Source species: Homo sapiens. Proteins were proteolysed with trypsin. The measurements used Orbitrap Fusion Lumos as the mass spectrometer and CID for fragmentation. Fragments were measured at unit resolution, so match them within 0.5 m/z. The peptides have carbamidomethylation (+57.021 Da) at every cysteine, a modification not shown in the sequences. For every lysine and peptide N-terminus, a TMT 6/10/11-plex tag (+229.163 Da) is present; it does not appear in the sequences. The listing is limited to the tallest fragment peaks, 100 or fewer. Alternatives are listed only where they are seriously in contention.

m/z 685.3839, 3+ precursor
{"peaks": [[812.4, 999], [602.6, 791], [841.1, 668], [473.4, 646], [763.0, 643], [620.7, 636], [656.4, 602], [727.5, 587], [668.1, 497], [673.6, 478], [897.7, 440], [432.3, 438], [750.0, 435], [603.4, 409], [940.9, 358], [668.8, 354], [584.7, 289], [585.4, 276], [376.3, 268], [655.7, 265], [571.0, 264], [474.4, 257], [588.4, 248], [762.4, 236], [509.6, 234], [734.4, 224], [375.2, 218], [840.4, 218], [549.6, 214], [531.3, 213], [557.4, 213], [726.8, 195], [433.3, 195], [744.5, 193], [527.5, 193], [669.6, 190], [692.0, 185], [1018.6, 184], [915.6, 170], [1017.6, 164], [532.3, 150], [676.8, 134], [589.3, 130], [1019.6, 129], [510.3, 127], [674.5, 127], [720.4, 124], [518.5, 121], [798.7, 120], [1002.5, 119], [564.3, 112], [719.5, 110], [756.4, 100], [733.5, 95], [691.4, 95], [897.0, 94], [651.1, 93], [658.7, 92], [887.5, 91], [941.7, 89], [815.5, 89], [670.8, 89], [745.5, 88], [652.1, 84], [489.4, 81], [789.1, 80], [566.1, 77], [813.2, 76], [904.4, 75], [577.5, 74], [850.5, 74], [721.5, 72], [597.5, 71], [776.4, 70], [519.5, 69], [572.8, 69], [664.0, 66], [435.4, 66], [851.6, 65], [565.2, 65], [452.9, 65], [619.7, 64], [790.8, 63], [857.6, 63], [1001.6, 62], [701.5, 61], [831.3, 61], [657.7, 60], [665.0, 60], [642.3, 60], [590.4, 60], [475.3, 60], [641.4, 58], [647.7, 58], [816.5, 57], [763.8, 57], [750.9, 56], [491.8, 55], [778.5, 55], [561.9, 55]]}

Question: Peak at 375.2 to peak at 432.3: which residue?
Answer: Delta = 57.1; match: glycine (G) (residue mass 57.0).

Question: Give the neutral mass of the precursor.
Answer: Subtract 1.00728 from the m/z and multiply the result by 3: 2053.130 Da.

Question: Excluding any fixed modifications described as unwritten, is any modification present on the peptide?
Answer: No, nothing to report.

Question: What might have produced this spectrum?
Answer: {"HAAAAFALDAAAAAAVGLSR": "99%"}

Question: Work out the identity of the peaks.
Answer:
- b16++, 812.4
- y6, 602.6
- b11++, 620.7
- y7, 673.6
- y4, 432.3
- y6 iso1, 603.4
- b19++, 940.9
- b3, 509.6
- y3, 375.2
- b9++, 549.6
- y5, 531.3
- y8, 744.5
- y7 iso1, 674.5
- b6, 798.7
- y9, 815.5
- y8 iso1, 745.5
- y9 iso1, 816.5

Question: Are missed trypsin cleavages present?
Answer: No missed sites.